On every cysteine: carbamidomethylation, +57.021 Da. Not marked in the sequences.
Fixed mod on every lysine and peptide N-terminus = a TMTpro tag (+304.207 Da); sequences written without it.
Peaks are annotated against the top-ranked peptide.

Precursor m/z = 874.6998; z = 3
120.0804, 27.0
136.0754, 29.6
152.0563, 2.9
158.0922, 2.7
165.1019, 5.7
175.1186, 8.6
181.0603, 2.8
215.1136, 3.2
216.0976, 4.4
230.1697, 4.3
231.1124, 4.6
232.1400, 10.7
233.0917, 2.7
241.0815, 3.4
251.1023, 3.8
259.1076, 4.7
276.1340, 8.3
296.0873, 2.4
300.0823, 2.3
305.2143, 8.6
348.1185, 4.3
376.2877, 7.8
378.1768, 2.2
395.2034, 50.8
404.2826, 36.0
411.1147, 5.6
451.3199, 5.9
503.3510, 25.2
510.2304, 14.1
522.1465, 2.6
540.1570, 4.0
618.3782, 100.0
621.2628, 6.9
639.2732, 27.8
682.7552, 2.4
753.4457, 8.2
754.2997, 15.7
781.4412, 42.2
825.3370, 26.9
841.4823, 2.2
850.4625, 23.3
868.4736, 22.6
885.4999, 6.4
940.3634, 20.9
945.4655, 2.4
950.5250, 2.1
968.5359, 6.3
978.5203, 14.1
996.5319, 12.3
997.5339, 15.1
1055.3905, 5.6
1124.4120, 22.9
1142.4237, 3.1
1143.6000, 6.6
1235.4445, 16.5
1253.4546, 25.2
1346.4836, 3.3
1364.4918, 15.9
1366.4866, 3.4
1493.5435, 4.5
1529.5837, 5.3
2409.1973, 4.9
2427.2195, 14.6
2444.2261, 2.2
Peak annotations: y1 175.1186, y2 232.1400, y3 395.2034, y4 510.2304, y5 639.2732, y6 754.2997, y7 825.3370, y8 940.3634, y9 1055.3905, b1 404.2826, b2 503.3510, b3 618.3782, b4 781.4412, b5 868.4736, b6 996.5319, b7 1143.6000, y1-NH3 158.0922, y2-NH3 215.1136, y3-NH3 378.1768, y5-H2O 621.2628, y10-H3PO4 1124.4120, y11-H3PO4 1253.4546, b5-H2O 850.4625, b6-H2O 978.5203, a1 376.2877, a4 753.4457, a6 968.5359, int. SQ 216.0976, int. YS-H2O 233.0917, int. YS 251.1023, int. QF 276.1340, imm. F 120.0804, imm. Y 136.0754, whole tag 305.2143, b6 iso1 997.5339
Interpretation: VVDYSQFQES[Phospho]DDADEDYGR 99%
Calculated mass: 2621.0767 Da
Backbone bonds with an ion: 16 of 18
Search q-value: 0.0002
From protein: Nuclear ubiquitous casein and cyclin-dependent kinase substrate 1 (Nucks1, Q80XU3)
Taxon: Mus musculus

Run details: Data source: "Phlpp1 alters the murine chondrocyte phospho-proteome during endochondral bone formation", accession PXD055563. The analysed material came from Mus musculus. Conditions of this sample: material: chondrocytes; extract: phosphopeptide enriched (Fe-NTA); fraction: 10. The digest was prepared with trypsin. Mass spectrometer: Orbitrap Fusion Lumos.